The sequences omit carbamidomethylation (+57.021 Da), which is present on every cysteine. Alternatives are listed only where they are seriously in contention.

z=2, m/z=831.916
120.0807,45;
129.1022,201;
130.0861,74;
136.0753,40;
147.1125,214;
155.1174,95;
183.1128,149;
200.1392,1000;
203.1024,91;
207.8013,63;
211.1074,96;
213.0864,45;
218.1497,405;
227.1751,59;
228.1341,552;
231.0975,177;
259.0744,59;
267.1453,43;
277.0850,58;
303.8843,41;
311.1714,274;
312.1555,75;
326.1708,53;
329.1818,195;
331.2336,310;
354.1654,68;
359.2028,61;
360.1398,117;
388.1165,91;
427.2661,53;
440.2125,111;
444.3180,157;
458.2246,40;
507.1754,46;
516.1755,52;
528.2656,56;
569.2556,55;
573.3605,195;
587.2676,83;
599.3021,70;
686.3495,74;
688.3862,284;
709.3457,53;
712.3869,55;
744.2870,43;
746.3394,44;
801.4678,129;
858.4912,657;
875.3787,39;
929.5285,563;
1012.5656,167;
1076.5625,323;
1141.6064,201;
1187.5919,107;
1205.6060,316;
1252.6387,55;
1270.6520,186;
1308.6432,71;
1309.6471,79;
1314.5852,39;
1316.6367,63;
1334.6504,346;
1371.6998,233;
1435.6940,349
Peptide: NLTEEM(+15.99)AGLDEIIAK - 0.99
Modified residues: oxidation on M6; Share of listed intensity explained: 86%; Backbone bonds with an ion: 13 of 14; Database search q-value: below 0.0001; Observed mass: 1661.817 Da
Annotation:
y1-H2O: 129.10
y1-NH3: 130.09
y1: 147.11
a2: 200.14
internal TE-CO: 203.10
b2-NH3: 211.11
internal TE-H2O: 213.09
y2: 218.15
internal II: 227.18
b2: 228.13
internal TE: 231.10
internal EM(+15.99)-H2O: 259.07
internal EM(+15.99): 277.09
b3-H2O: 311.17
b3-NH3: 312.16
b3: 329.18
y3: 331.23
internal TEE: 360.14
b4-H2O: 440.21
y4: 444.32
b4: 458.22
internal TEEM(+15.99): 507.18
b5-H2O: 569.26
y5: 573.36
b5: 587.27
y6: 688.39
y13-H2O++: 709.35
y7: 801.47
y8: 858.49
y9: 929.53
y10-CH4SO: 1012.57
y10: 1076.56
y11-CH4SO: 1141.61
y11-H2O: 1187.59
y11: 1205.61
y12-CH4SO: 1270.65
b12-H2O: 1314.59
y12-H2O: 1316.64
y12: 1334.65
y13-CH4SO: 1371.70
y13: 1435.69

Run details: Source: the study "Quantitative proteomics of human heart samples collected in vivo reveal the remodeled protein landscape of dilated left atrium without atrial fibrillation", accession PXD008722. This one is from Homo sapiens. Sample details: material: right atrium biopsy; clinical group: mitral valve regurgitation; fraction: 6. The proteins had been digested by trypsin. Data were collected with HCD fragmentation on Q Exactive.